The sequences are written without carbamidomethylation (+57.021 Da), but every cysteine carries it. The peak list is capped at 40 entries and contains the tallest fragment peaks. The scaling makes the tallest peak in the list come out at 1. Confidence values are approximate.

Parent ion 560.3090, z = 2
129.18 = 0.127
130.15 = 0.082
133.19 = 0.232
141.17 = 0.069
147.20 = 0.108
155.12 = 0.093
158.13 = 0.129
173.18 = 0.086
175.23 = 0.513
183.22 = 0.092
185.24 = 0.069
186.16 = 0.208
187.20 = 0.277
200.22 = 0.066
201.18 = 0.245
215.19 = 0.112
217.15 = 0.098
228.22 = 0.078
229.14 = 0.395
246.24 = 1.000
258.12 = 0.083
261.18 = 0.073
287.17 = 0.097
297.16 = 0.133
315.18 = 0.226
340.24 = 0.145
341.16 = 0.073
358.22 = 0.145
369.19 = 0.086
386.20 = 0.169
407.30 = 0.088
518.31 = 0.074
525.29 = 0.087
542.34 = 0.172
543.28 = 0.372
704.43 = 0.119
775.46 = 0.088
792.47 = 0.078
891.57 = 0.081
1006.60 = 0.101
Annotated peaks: 147.20 y1 +K; 407.30 y3 +FL; 792.47 y6 +QQE; 891.57 y7 +V; 1006.60 y8 +D; 229.14 b2 +ID; 129.18 y1-18; 518.31 y4-18; 775.46 y6-17; 201.18 a2
Sequences that fit:
1) IDVQQEFLK (good, 90%)
Modified residues: none
Elemental formula: C51H82N12O16
Calculated monoisotopic mass: 1118.5972 Da
Precursor error: +5.6 ppm
Share of listed intensity explained: 21%
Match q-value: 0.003
Protein match: RIIa domain-containing protein (Tb09.211.2250, Q38DT2)
Location: 185-193
Organism: Trypanosoma brucei
Neutral mass: 1118.603 Da
Residues whose order the peaks leave open: Q4-E6, F7-L8

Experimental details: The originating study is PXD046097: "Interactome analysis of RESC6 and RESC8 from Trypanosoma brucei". The material is from Trypanosoma brucei. Enzyme: trypsin. Instrument = Orbitrap Fusion Lumos; fragmentation = HCD. Fragments were measured at unit resolution, so match them within 0.5 m/z.